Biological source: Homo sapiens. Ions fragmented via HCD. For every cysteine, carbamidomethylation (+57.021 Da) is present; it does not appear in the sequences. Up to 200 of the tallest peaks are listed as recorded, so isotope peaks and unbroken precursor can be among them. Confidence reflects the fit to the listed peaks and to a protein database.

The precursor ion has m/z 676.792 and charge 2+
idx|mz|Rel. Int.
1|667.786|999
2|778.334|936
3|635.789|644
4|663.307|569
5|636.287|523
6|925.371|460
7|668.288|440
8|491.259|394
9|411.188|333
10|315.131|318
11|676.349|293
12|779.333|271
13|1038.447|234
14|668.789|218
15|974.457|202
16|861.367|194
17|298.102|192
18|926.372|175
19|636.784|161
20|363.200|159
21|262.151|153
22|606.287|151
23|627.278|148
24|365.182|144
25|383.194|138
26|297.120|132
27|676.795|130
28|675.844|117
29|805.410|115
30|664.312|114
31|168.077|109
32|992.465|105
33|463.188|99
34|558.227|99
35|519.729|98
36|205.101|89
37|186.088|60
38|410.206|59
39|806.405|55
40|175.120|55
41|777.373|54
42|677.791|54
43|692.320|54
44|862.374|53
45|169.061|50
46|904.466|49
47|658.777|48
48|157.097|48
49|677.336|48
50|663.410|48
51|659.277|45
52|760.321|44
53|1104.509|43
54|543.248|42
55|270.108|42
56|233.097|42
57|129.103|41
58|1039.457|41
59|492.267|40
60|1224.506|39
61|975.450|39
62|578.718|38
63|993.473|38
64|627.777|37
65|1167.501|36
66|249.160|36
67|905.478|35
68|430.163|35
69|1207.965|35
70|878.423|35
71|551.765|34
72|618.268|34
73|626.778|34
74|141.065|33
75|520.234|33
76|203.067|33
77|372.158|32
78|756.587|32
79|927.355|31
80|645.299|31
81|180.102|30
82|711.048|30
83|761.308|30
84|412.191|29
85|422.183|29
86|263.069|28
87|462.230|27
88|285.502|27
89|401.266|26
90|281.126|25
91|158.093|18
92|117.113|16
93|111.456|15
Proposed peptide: QGELM(+15.99)DGDQTSR
Reliability: 0.99
Mods: oxidation on M5; Share of listed intensity explained: 65%; Bond coverage: 10 of 11; Measured neutral mass: 1351.569 Da; Stretches of unproven order: Q1-G2
Assigned peaks: precursor-H2O 2+ = 667.786; y7 = 778.334; y6 = 663.307; y8 = 925.371; precursor-H2O 2+ 13C = 668.288; y4 = 491.259; b4-NH3 = 411.188; b3 = 315.131; y7 13C = 779.333; y9 = 1038.447; precursor-H2O 2+ 13C2 = 668.789; y9-CH4SO = 974.457; y8-CH4SO = 861.367; b3-NH3 = 298.102; y8 13C = 926.372; y3 = 363.200; y2 = 262.151; y5 = 606.287; b3-H2O = 297.120; precursor 2+ = 676.795; y6 13C = 664.312; b2-H2O = 168.077; y8 2+ = 463.188; b5-NH3 = 558.227; y9 2+ = 519.729; b2 = 186.088; b4-H2O = 410.206; y1 = 175.120; y8-CH4SO 13C = 862.374; b2-NH3 = 169.061; y7-H2O = 760.321; y9 13C = 1039.457; y10 = 1167.501; y9 2+ 13C = 520.234; y6-H2O = 645.299; y7-NH3 = 761.308; b4-NH3 13C = 412.191; internal M(+15.99)D = 263.069; a2 = 158.093